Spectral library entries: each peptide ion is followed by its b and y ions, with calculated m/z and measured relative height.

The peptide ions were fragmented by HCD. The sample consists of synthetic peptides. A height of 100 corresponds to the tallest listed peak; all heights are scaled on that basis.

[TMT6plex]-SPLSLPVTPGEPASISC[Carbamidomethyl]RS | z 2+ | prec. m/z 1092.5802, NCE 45
1) mass:262.151 | RelativeIntensity:5.0 | label:y2
2) mass:317.202 | RelativeIntensity:100.0 | label:b1
3) mass:414.255 | RelativeIntensity:7.0 | label:b2
4) mass:422.182 | RelativeIntensity:8.0 | label:y3
5) mass:509.214 | RelativeIntensity:6.0 | label:y4
6) mass:527.339 | RelativeIntensity:44.0 | label:b3
7) mass:614.371 | RelativeIntensity:62.0 | label:b4
8) mass:622.298 | RelativeIntensity:6.0 | label:y5
9) mass:709.330 | RelativeIntensity:3.0 | label:y6
10) mass:727.455 | RelativeIntensity:15.0 | label:b5
11) mass:780.367 | RelativeIntensity:2.0 | label:y7
12) mass:824.508 | RelativeIntensity:2.0 | label:b6
13) mass:877.420 | RelativeIntensity:25.0 | label:y8
14) mass:923.576 | RelativeIntensity:3.0 | label:b7
15) mass:1063.484 | RelativeIntensity:2.0 | label:y10
16) mass:1160.536 | RelativeIntensity:7.0 | label:y11
17) mass:1457.705 | RelativeIntensity:3.0 | label:y14

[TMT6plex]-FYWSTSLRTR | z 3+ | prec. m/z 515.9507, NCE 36
1) mass:175.119 | RelativeIntensity:83.0 | label:y1
2) mass:273.180 | RelativeIntensity:13.0 | label:y4++
3) mass:276.167 | RelativeIntensity:16.0 | label:y2
4) mass:316.696 | RelativeIntensity:6.0 | label:y5++
5) mass:367.219 | RelativeIntensity:5.0 | label:y6++
6) mass:377.239 | RelativeIntensity:49.0 | label:b1
7) mass:410.735 | RelativeIntensity:6.0 | label:y7++
8) mass:432.268 | RelativeIntensity:6.0 | label:y3
9) mass:503.775 | RelativeIntensity:17.0 | label:y8++
10) mass:540.302 | RelativeIntensity:100.0 | label:b2
11) mass:585.307 | RelativeIntensity:39.0 | label:y9++
12) mass:632.384 | RelativeIntensity:11.0 | label:y5
13) mass:635.843 | RelativeIntensity:11.0 | label:b8++
14) mass:726.381 | RelativeIntensity:33.0 | label:b3
15) mass:813.413 | RelativeIntensity:22.0 | label:b4
16) mass:820.464 | RelativeIntensity:13.0 | label:y7
17) mass:1001.493 | RelativeIntensity:7.0 | label:b6
18) mass:1006.543 | RelativeIntensity:9.0 | label:y8

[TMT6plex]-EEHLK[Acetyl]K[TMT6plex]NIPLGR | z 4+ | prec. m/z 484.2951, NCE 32
1) mass:175.119 | RelativeIntensity:8.0 | label:y1
2) mass:221.642 | RelativeIntensity:9.0 | label:y4++
3) mass:232.140 | RelativeIntensity:3.0 | label:y2
4) mass:313.161 | RelativeIntensity:38.0 | label:b3++
5) mass:345.224 | RelativeIntensity:5.0 | label:y3
6) mass:359.213 | RelativeIntensity:13.0 | label:b1
7) mass:369.703 | RelativeIntensity:5.0 | label:b4++
8) mass:422.592 | RelativeIntensity:23.0 | label:b6+++
9) mass:437.289 | RelativeIntensity:4.0 | label:y9+++
10) mass:442.277 | RelativeIntensity:100.0 | label:y4
11) mass:454.756 | RelativeIntensity:16.0 | label:b5++
12) mass:460.606 | RelativeIntensity:78.0 | label:b7+++
13) mass:482.975 | RelativeIntensity:8.0 | label:y10+++
14) mass:488.255 | RelativeIntensity:36.0 | label:b2
15) mass:498.301 | RelativeIntensity:60.0 | label:b8+++
16) mass:513.835 | RelativeIntensity:44.0 | label:y7++
17) mass:525.989 | RelativeIntensity:6.0 | label:y11+++
18) mass:530.652 | RelativeIntensity:2.0 | label:b9+++
19) mass:555.361 | RelativeIntensity:5.0 | label:y5
20) mass:568.347 | RelativeIntensity:2.0 | label:b10+++
21) mass:587.354 | RelativeIntensity:2.0 | label:b11+++
22) mass:598.887 | RelativeIntensity:47.0 | label:y8++
23) mass:625.314 | RelativeIntensity:33.0 | label:b3
24) mass:633.385 | RelativeIntensity:2.0 | label:b6++
25) mass:655.430 | RelativeIntensity:35.0 | label:y9++
26) mass:669.404 | RelativeIntensity:10.0 | label:y6
27) mass:690.406 | RelativeIntensity:8.0 | label:b7++
28) mass:738.398 | RelativeIntensity:4.0 | label:b4
29) mass:746.948 | RelativeIntensity:3.0 | label:b8++

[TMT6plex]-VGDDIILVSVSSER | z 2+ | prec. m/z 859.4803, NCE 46
1) mass:175.119 | RelativeIntensity:48.0 | label:y1
2) mass:304.162 | RelativeIntensity:6.0 | label:y2
3) mass:329.239 | RelativeIntensity:15.0 | label:b1
4) mass:386.260 | RelativeIntensity:5.0 | label:b2
5) mass:391.194 | RelativeIntensity:6.0 | label:y3
6) mass:478.226 | RelativeIntensity:7.0 | label:y4
7) mass:501.287 | RelativeIntensity:24.0 | label:b3
8) mass:577.294 | RelativeIntensity:4.0 | label:y5
9) mass:616.314 | RelativeIntensity:100.0 | label:b4
10) mass:664.326 | RelativeIntensity:6.0 | label:y6
11) mass:729.398 | RelativeIntensity:45.0 | label:b5
12) mass:763.394 | RelativeIntensity:4.0 | label:y7
13) mass:842.482 | RelativeIntensity:27.0 | label:b6
14) mass:876.479 | RelativeIntensity:4.0 | label:y8
15) mass:955.566 | RelativeIntensity:8.0 | label:b7
16) mass:989.563 | RelativeIntensity:2.0 | label:y9
17) mass:1054.635 | RelativeIntensity:1.0 | label:b8
18) mass:1102.647 | RelativeIntensity:7.0 | label:y10
19) mass:1217.674 | RelativeIntensity:3.0 | label:y11
20) mass:1389.722 | RelativeIntensity:1.0 | label:y13

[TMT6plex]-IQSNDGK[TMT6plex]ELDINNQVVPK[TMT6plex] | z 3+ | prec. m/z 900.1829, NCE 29
1) mass:343.254 | RelativeIntensity:11.0 | label:b1
2) mass:376.276 | RelativeIntensity:10.0 | label:y1
3) mass:471.313 | RelativeIntensity:7.0 | label:b2
4) mass:473.328 | RelativeIntensity:100.0 | label:y2
5) mass:558.345 | RelativeIntensity:2.0 | label:b3
6) mass:572.397 | RelativeIntensity:20.0 | label:y3
7) mass:601.351 | RelativeIntensity:4.0 | label:b7++
8) mass:665.872 | RelativeIntensity:11.0 | label:b8++
9) mass:671.465 | RelativeIntensity:6.0 | label:y4
10) mass:672.388 | RelativeIntensity:1.0 | label:b4
11) mass:722.414 | RelativeIntensity:7.0 | label:b9++
12) mass:779.927 | RelativeIntensity:65.0 | label:b10++
13) mass:787.415 | RelativeIntensity:23.0 | label:b5
14) mass:799.524 | RelativeIntensity:3.0 | label:y5
15) mass:836.470 | RelativeIntensity:9.0 | label:b11++
16) mass:844.436 | RelativeIntensity:1.0 | label:b6
17) mass:893.491 | RelativeIntensity:13.0 | label:b12++
18) mass:913.567 | RelativeIntensity:4.0 | label:y6
19) mass:950.512 | RelativeIntensity:16.0 | label:b13++
20) mass:956.567 | RelativeIntensity:12.0 | label:y13++
21) mass:1014.542 | RelativeIntensity:31.0 | label:b14++
22) mass:1027.610 | RelativeIntensity:5.0 | label:y7
23) mass:1064.076 | RelativeIntensity:24.0 | label:b15++
24) mass:1113.610 | RelativeIntensity:19.0 | label:b16++
25) mass:1114.618 | RelativeIntensity:7.0 | label:y16++
26) mass:1140.694 | RelativeIntensity:8.0 | label:y8
27) mass:1178.647 | RelativeIntensity:3.0 | label:y17++
28) mass:1255.721 | RelativeIntensity:2.0 | label:y9
29) mass:1330.737 | RelativeIntensity:1.0 | label:b8
30) mass:1558.848 | RelativeIntensity:4.0 | label:b10

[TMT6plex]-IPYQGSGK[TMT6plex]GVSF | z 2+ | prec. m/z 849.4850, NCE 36
1) mass:166.086 | RelativeIntensity:2.0 | label:y1
2) mass:253.118 | RelativeIntensity:2.0 | label:y2
3) mass:343.254 | RelativeIntensity:97.0 | label:b1
4) mass:440.307 | RelativeIntensity:4.0 | label:b2
5) mass:603.370 | RelativeIntensity:6.0 | label:b3
6) mass:645.385 | RelativeIntensity:4.0 | label:b8++
7) mass:673.895 | RelativeIntensity:6.0 | label:b9++
8) mass:678.361 | RelativeIntensity:6.0 | label:y11++
9) mass:723.429 | RelativeIntensity:8.0 | label:b10++
10) mass:731.429 | RelativeIntensity:9.0 | label:b4
11) mass:766.466 | RelativeIntensity:10.0 | label:y5
12) mass:766.945 | RelativeIntensity:4.0 | label:b11++
13) mass:788.450 | RelativeIntensity:5.0 | label:b5
14) mass:823.488 | RelativeIntensity:18.0 | label:y6
15) mass:875.482 | RelativeIntensity:3.0 | label:b6
16) mass:910.520 | RelativeIntensity:13.0 | label:y7
17) mass:932.504 | RelativeIntensity:4.0 | label:b7
18) mass:967.541 | RelativeIntensity:44.0 | label:y8
19) mass:1095.600 | RelativeIntensity:19.0 | label:y9
20) mass:1258.663 | RelativeIntensity:10.0 | label:y10
21) mass:1355.716 | RelativeIntensity:100.0 | label:y11

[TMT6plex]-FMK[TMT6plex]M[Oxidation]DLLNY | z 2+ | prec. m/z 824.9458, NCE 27
1) mass:182.081 | RelativeIntensity:2.0 | label:y1
2) mass:296.124 | RelativeIntensity:8.0 | label:y2
3) mass:377.239 | RelativeIntensity:9.0 | label:b1
4) mass:409.208 | RelativeIntensity:2.0 | label:y3
5) mass:506.790 | RelativeIntensity:4.0 | label:b4++
6) mass:508.279 | RelativeIntensity:5.0 | label:b2
7) mass:522.292 | RelativeIntensity:2.0 | label:y4
8) mass:564.303 | RelativeIntensity:100.0 | label:b5++
9) mass:620.845 | RelativeIntensity:46.0 | label:b6++
10) mass:677.387 | RelativeIntensity:89.0 | label:b7++
11) mass:734.409 | RelativeIntensity:100.0 | label:b8++
12) mass:865.537 | RelativeIntensity:4.0 | label:b3
13) mass:1012.572 | RelativeIntensity:1.0 | label:b4
14) mass:1127.599 | RelativeIntensity:5.0 | label:b5
15) mass:1141.612 | RelativeIntensity:3.0 | label:y7
16) mass:1240.683 | RelativeIntensity:4.0 | label:b6
17) mass:1272.653 | RelativeIntensity:6.0 | label:y8
18) mass:1353.767 | RelativeIntensity:5.0 | label:b7

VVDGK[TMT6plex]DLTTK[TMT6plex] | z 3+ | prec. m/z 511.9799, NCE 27
1) mass:199.144 | RelativeIntensity:21.0 | label:b2
2) mass:314.171 | RelativeIntensity:5.0 | label:b3
3) mass:376.276 | RelativeIntensity:18.0 | label:y1
4) mass:422.242 | RelativeIntensity:7.0 | label:b6++
5) mass:477.323 | RelativeIntensity:47.0 | label:y2
6) mass:478.784 | RelativeIntensity:14.0 | label:b7++
7) mass:529.308 | RelativeIntensity:9.0 | label:b8++
8) mass:578.371 | RelativeIntensity:82.0 | label:y3
9) mass:610.884 | RelativeIntensity:27.0 | label:y7++
10) mass:668.398 | RelativeIntensity:100.0 | label:y8++
11) mass:691.455 | RelativeIntensity:6.0 | label:y4
12) mass:717.932 | RelativeIntensity:7.0 | label:y9++
13) mass:806.482 | RelativeIntensity:9.0 | label:y5

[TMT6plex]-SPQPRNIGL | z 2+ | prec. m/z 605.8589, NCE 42
1) mass:132.102 | RelativeIntensity:5.0 | label:y1
2) mass:189.123 | RelativeIntensity:8.0 | label:y2
3) mass:302.207 | RelativeIntensity:2.0 | label:y3
4) mass:317.202 | RelativeIntensity:61.0 | label:b1
5) mass:398.237 | RelativeIntensity:30.0 | label:b5++
6) mass:414.255 | RelativeIntensity:2.0 | label:b2
7) mass:447.761 | RelativeIntensity:2.0 | label:y8++
8) mass:455.259 | RelativeIntensity:18.0 | label:b6++
9) mass:511.801 | RelativeIntensity:3.0 | label:b7++
10) mass:540.312 | RelativeIntensity:5.0 | label:b8++
11) mass:542.314 | RelativeIntensity:100.0 | label:b3
12) mass:572.352 | RelativeIntensity:1.0 | label:y5
13) mass:639.366 | RelativeIntensity:4.0 | label:b4
14) mass:669.404 | RelativeIntensity:26.0 | label:y6
15) mass:797.463 | RelativeIntensity:4.0 | label:y7
16) mass:894.516 | RelativeIntensity:56.0 | label:y8

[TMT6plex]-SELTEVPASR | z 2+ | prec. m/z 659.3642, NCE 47
1) mass:175.119 | RelativeIntensity:82.0 | label:y1
2) mass:262.151 | RelativeIntensity:14.0 | label:y2
3) mass:317.202 | RelativeIntensity:36.0 | label:b1
4) mass:333.188 | RelativeIntensity:4.0 | label:y3
5) mass:430.241 | RelativeIntensity:60.0 | label:y4
6) mass:446.245 | RelativeIntensity:100.0 | label:b2
7) mass:529.309 | RelativeIntensity:50.0 | label:y5
8) mass:559.329 | RelativeIntensity:60.0 | label:b3
9) mass:658.352 | RelativeIntensity:8.0 | label:y6
10) mass:660.377 | RelativeIntensity:62.0 | label:b4
11) mass:759.400 | RelativeIntensity:10.0 | label:y7
12) mass:789.419 | RelativeIntensity:82.0 | label:b5
13) mass:872.484 | RelativeIntensity:13.0 | label:y8
14) mass:888.488 | RelativeIntensity:11.0 | label:b6
15) mass:1001.526 | RelativeIntensity:3.0 | label:y9

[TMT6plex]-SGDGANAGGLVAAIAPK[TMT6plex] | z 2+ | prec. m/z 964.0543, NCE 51
1) mass:317.202 | RelativeIntensity:34.0 | label:b1
2) mass:374.224 | RelativeIntensity:12.0 | label:b2
3) mass:376.276 | RelativeIntensity:40.0 | label:y1
4) mass:473.328 | RelativeIntensity:48.0 | label:y2
5) mass:489.251 | RelativeIntensity:100.0 | label:b3
6) mass:544.366 | RelativeIntensity:7.0 | label:y3
7) mass:546.272 | RelativeIntensity:44.0 | label:b4
8) mass:617.309 | RelativeIntensity:36.0 | label:b5
9) mass:731.352 | RelativeIntensity:54.0 | label:b6
10) mass:802.389 | RelativeIntensity:17.0 | label:b7
11) mass:859.411 | RelativeIntensity:25.0 | label:b8
12) mass:916.432 | RelativeIntensity:58.0 | label:b9
13) mass:1029.516 | RelativeIntensity:15.0 | label:b10
14) mass:1128.585 | RelativeIntensity:4.0 | label:b11
15) mass:1199.622 | RelativeIntensity:1.0 | label:b12

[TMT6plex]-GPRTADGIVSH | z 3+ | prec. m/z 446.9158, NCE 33
1) mass:156.077 | RelativeIntensity:100.0 | label:y1
2) mass:243.109 | RelativeIntensity:42.0 | label:y2
3) mass:270.676 | RelativeIntensity:4.0 | label:b3++
4) mass:287.192 | RelativeIntensity:4.0 | label:b1
5) mass:342.177 | RelativeIntensity:7.0 | label:y3
6) mass:414.232 | RelativeIntensity:48.0 | label:b6++
7) mass:442.743 | RelativeIntensity:35.0 | label:b7++
8) mass:499.285 | RelativeIntensity:72.0 | label:b8++
9) mass:512.283 | RelativeIntensity:5.0 | label:y5
10) mass:548.819 | RelativeIntensity:59.0 | label:b9++
11) mass:592.335 | RelativeIntensity:56.0 | label:b10++
12) mass:627.310 | RelativeIntensity:2.0 | label:y6
13) mass:827.457 | RelativeIntensity:2.0 | label:b6
14) mass:884.479 | RelativeIntensity:7.0 | label:b7
15) mass:997.563 | RelativeIntensity:14.0 | label:b8

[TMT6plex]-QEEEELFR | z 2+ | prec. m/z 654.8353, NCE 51
1) mass:175.119 | RelativeIntensity:100.0 | label:y1
2) mass:322.187 | RelativeIntensity:16.0 | label:y2
3) mass:358.229 | RelativeIntensity:57.0 | label:b1
4) mass:435.271 | RelativeIntensity:18.0 | label:y3
5) mass:487.271 | RelativeIntensity:62.0 | label:b2
6) mass:564.314 | RelativeIntensity:9.0 | label:y4
7) mass:616.314 | RelativeIntensity:69.0 | label:b3
8) mass:693.357 | RelativeIntensity:5.0 | label:y5
9) mass:745.357 | RelativeIntensity:53.0 | label:b4
10) mass:822.399 | RelativeIntensity:4.0 | label:y6
11) mass:874.399 | RelativeIntensity:10.0 | label:b5
12) mass:951.442 | RelativeIntensity:2.0 | label:y7

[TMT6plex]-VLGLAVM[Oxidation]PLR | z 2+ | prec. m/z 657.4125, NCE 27
1) mass:175.119 | RelativeIntensity:39.0 | label:y1
2) mass:329.239 | RelativeIntensity:100.0 | label:b1
3) mass:385.256 | RelativeIntensity:23.0 | label:y3
4) mass:442.323 | RelativeIntensity:48.0 | label:b2
5) mass:499.344 | RelativeIntensity:11.0 | label:b3
6) mass:683.465 | RelativeIntensity:24.0 | label:b5
7) mass:702.397 | RelativeIntensity:20.0 | label:y6
8) mass:782.534 | RelativeIntensity:35.0 | label:b6
9) mass:815.481 | RelativeIntensity:11.0 | label:y7
10) mass:872.502 | RelativeIntensity:56.0 | label:y8
11) mass:929.569 | RelativeIntensity:50.0 | label:b7
12) mass:985.586 | RelativeIntensity:72.0 | label:y9
13) mass:1139.706 | RelativeIntensity:20.0 | label:b9